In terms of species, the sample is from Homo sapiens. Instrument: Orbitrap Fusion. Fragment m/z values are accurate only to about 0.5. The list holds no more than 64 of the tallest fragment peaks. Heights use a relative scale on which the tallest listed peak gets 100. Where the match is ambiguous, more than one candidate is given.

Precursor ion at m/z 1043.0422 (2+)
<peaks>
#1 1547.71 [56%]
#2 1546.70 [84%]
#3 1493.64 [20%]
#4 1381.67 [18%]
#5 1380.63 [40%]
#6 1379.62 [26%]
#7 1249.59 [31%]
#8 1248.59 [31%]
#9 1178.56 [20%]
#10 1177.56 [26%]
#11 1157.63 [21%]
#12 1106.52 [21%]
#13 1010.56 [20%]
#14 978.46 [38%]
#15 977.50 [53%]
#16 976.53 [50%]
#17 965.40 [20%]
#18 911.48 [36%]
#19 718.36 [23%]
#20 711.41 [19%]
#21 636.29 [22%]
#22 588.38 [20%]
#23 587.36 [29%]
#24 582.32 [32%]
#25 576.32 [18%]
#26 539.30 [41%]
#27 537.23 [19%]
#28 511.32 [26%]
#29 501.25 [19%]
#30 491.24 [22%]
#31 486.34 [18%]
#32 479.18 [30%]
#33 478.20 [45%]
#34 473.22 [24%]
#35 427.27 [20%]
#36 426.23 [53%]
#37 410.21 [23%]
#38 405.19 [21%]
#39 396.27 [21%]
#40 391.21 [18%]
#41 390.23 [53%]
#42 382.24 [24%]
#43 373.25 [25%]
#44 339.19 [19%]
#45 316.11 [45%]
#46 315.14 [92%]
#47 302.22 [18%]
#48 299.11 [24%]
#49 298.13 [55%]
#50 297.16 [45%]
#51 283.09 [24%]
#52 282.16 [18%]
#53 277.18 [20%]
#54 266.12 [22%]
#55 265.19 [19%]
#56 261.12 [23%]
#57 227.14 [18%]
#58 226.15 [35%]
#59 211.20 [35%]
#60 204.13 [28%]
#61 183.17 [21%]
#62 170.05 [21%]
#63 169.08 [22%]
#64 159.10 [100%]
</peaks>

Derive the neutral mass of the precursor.
2084.070 Da, where the mass equals 2 times (m/z − 1.00728).

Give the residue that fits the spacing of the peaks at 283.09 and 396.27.
The distance between the peaks is 113.18, which fits the residue mass of leucine or isoleucine (L/I), 113.08.

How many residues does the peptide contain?
A total of 18 residues.

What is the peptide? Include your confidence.
1. LPAGAEPYEFVSLEWLQK[+8.0142]: 99%

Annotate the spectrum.
- W immonium, 159.10
- a2, 183.17
- b2, 211.20
- y2-H2O, 265.19
- y2-NH3, 266.12
- b3, 282.16
- y2, 283.09
- b4, 339.19
- a5, 382.24
- y3, 396.27
- b5, 410.21
- a6, 511.32
- b6, 539.30
- y4, 582.32
- b7, 636.29
- y5, 711.41
- y7, 911.48
- y8, 1010.56
- y9, 1157.63
- y12, 1546.70
- y12 isotope, 1547.71

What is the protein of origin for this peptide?
Ubiquitin carboxyl-terminal hydrolase 48 (USP48, Q86UV5), residues 479 to 496.